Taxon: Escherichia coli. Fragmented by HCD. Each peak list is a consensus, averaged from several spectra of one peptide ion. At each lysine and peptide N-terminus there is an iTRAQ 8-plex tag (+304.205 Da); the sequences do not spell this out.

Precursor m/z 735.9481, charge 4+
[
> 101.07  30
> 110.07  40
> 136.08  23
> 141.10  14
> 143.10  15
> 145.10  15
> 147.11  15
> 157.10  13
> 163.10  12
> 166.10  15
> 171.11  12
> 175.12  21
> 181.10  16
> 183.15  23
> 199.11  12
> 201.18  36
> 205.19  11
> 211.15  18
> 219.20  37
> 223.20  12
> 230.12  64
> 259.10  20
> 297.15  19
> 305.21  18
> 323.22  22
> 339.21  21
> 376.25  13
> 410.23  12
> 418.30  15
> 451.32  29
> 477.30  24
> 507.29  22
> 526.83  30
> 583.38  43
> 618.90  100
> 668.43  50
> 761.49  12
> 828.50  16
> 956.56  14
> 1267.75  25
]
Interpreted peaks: y1 (175.12); y7 (828.50); y8 (956.56); y11 (1267.75); b3++ (477.30); b4++ (526.83); b5++ (583.38); b6++ (618.90); b7++ (668.43); int. PLQ (339.21); immonium Q (101.07); intact tag (305.21)
Candidate peptides:
- KSEVLAVPLQPTLQQEVILAR (fairly high)
Modified residues: only the fixed ones | Theoretical neutral mass: 2939.7633 Da | Backbone bonds with an ion: 9 of 20